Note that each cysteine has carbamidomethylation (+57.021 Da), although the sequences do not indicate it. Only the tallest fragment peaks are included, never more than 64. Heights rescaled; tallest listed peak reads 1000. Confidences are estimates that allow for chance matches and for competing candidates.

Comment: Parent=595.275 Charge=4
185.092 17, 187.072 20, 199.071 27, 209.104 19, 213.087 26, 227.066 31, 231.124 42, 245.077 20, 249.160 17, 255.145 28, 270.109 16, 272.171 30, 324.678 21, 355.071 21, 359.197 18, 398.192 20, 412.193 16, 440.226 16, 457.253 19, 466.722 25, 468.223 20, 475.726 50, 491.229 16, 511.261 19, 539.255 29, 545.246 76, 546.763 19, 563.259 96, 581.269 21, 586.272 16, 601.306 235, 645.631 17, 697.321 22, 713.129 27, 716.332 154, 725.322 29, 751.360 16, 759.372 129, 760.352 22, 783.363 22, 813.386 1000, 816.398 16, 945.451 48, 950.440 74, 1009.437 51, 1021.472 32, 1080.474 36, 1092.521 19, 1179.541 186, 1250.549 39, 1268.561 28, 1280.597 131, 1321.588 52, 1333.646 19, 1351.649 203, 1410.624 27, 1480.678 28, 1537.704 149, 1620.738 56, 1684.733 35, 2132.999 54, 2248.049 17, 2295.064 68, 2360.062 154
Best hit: EDAKHIM(+15.99)GEATSAAHPDGSANPR (99%)
Modified residues: oxidation on M7; Molecular formula: C96H152N32O37S; Bond coverage: 17 of 22; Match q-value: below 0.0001; From protein: DNA ligase (SMACR_00082, A0A8S8ZKB7); Measured neutral mass: 2377.071 Da; Residues whose order the peaks leave open: E1-D2, A3-K4, G18-S19, A20-N21, P22-R23
Assigned peaks:
272.17	y2
457.25	y4
601.31	y6
716.33	y7
813.39	y8
950.44	y9
475.73	y9²⁺
1021.47	y10
1092.52	y11
546.76	y11²⁺
1179.54	y12
1280.60	y13
1351.65	y14
1480.68	y15
1537.70	y16
1684.73	y17
645.63	y19³⁺
245.08	b2
581.27	b5
783.36	b15²⁺
255.15	y2-NH3
440.23	y4-NH3
398.19	y8-H2O²⁺
466.72	y9-H2O²⁺
760.35	y16-H2O²⁺
1620.74	y17-CH4SO
227.07	b2-H2O
563.26	b5-H2O
412.19	b7-H2O²⁺
1009.44	b9-H2O
1080.47	b10-H2O
1268.56	b12-H2O
1410.62	b14-H2O
185.09	internal-PD-CO
187.07	internal-DA
209.10	internal-AH
213.09	internal-PD
270.11	internal-PDG

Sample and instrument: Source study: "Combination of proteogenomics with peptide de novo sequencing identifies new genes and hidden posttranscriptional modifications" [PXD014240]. The sample was obtained from Sordaria macrospora. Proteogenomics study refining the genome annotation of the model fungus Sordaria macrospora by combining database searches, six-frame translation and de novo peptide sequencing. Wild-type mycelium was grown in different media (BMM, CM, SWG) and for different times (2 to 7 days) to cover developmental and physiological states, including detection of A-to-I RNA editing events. Sample details: strain: R19027 (wild type); genotype: wild type; genome: PRJNA391581; material: mycelium; time: 7 days; medium: BMM liquid medium; method: trypsin digestion, pH 8. The proteins were cleaved with trypsin.